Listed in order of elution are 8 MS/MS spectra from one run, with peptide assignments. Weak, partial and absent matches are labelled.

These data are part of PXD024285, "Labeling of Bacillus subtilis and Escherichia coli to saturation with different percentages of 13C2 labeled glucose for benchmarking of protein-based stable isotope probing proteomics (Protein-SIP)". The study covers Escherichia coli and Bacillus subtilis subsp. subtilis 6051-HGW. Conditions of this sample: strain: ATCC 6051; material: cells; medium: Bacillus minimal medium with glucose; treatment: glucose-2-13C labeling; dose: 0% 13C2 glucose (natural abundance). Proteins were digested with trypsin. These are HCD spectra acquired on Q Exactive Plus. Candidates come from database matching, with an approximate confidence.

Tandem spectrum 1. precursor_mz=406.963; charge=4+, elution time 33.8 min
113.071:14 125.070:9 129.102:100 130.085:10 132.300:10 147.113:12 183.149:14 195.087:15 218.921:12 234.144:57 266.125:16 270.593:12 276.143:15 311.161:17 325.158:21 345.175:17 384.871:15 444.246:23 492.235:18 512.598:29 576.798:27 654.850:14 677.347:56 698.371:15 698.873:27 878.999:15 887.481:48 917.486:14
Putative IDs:
1. AGTSGVHGAPLGKEESK (99%)
Identified fragments: 129.102 y1-H2O | 234.144 y2 | 677.347 y6 | 887.481 y8 | 576.798 y11 2+ | 444.246 y8 2+ | 325.158 b8-H2O 2+ | 492.235 y4 | 345.175 y3-H2O | 266.125 int. HGA | 698.371 y14 2+ | 384.871 y11 3+ | 195.087 int. HG | 654.850 y13 2+ | 147.113 y1 | 130.085 y1-NH3

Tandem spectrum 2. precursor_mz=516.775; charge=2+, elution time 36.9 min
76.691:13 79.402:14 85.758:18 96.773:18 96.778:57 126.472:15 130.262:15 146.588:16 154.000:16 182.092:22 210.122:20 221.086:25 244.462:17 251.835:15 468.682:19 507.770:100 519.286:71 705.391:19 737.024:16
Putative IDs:
1. QAAGSVSASVR (60%)
Identified fragments: 507.770 prec-H2O 2+ | 519.286 y5 | 182.092 b2-H2O | 705.391 y7

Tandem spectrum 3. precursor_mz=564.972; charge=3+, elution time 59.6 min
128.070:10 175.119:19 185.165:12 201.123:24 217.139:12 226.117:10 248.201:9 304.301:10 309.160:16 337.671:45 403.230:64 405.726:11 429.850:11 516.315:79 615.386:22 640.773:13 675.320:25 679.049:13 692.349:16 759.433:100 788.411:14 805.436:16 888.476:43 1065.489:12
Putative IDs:
1. QIAHNAGLEGSVIVER (90%)
Identified fragments: 759.433 y7 | 516.315 y4 | 403.230 y3 | 337.671 b7-H2O 2+ | 888.476 y8 | 675.320 b7-NH3 | 615.386 y5 | 175.119 y1 | 309.160 b6-H2O 2+ | 805.436 b8 | 692.349 b7 | 788.411 b8-NH3

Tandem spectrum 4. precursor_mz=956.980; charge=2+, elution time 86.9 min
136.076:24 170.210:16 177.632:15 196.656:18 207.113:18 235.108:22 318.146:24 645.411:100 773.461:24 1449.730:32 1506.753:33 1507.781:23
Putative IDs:
1. YATAGGGGYENVQPLLFR (90%)
Identified fragments: 645.411 y5 | 1506.753 y14 | 1449.730 y13 | 318.146 b3-H2O | 136.076 Imm-Y | 773.461 y6 | 235.108 b2 | 207.113 a2

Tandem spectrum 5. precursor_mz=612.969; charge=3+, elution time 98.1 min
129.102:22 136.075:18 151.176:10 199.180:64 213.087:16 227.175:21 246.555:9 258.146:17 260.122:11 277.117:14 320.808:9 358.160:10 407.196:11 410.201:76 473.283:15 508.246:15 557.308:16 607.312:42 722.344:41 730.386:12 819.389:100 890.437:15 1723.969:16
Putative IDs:
1. LLEDLSFEAPDVTMEK (90%)
Identified fragments: 819.389 y7 | 410.201 y7 2+ | 199.180 a2 | 607.312 y5 | 722.344 y6 | 129.102 y1-H2O | 227.175 b2 | 258.146 y2-H2O | 213.087 int. PD | 508.246 y4 | 890.437 y8 | 277.117 int. FE | 407.196 y3 | 358.160 int. LED

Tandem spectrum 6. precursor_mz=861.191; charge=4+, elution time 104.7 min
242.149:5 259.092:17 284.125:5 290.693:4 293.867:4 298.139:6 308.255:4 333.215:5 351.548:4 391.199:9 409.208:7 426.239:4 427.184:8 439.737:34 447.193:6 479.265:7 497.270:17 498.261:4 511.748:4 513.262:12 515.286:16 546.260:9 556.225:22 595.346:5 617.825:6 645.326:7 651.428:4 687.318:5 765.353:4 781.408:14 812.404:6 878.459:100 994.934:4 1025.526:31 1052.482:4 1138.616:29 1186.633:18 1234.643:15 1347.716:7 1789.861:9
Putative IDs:
1. QLTTAPAEEEPSSNEIHIGSLVIFPDAYVVSK (90%)
Identified fragments: 878.459 y8 | 439.737 y8 2+ | 1025.526 y9 | 1138.616 y10 | 556.225 int. PAEEE | 1186.633 y22 2+ | 497.270 b5-H2O | 259.092 int. EE | 515.286 b5 | 781.408 y7 | 513.262 y9 2+ | 427.184 int. PAEE | 645.326 int. PDAYVV | 298.139 int. PAE | 812.404 b8 | 595.346 y5 | 333.215 y3 | 242.149 b2 | 284.125 int. PDA | 426.239 b4-H2O | 1052.482 b10-H2O | 498.261 b5-NH3

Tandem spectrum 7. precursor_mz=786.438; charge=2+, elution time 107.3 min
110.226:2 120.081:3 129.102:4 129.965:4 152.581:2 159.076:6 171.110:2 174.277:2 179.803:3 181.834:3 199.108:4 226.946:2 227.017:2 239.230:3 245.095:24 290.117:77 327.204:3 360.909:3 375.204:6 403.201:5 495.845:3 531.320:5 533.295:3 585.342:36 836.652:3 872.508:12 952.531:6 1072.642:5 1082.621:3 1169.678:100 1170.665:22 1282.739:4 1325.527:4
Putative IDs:
1. TGMLPTVDIIELAAK (90%)
Identified fragments: 1169.678 y11 | 290.117 b3 | 585.342 y11 2+ | 872.508 y8 | 159.076 b2 | 375.204 a4 | 403.201 b4 | 199.108 int. PT | 129.102 y1-H2O

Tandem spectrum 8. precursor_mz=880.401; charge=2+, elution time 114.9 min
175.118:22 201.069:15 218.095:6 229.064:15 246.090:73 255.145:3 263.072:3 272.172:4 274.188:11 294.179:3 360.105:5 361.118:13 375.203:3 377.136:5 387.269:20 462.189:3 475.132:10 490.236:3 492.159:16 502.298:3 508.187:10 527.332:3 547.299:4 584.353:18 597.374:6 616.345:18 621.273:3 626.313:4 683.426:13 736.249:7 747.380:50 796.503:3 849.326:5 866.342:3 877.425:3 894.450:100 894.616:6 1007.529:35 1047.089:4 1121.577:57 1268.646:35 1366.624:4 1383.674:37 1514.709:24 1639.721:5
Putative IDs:
1. MNMDFNLFMNDIVR (99%)
Identified fragments: 894.450 y7 | 246.090 b2 | 1121.577 y9 | 747.380 y6 | 1383.674 y11 | 1268.646 y10 | 1007.529 y8 | 1514.709 y12 | 175.118 y1 | 387.269 y3 | 616.345 y5 | 492.159 b4 | 229.064 b2-NH3 | 361.118 int. NMD | 274.188 y2 | 475.132 b4-NH3 | 508.187 int. NMDF | 736.249 b6-NH3 | 218.095 a2 | 377.136 b3 | 360.105 b3-NH3 | 849.326 b7-NH3 | 626.313 y10-NH3 2+ | 375.203 int. FNL | 877.425 y7-NH3 | 502.298 y4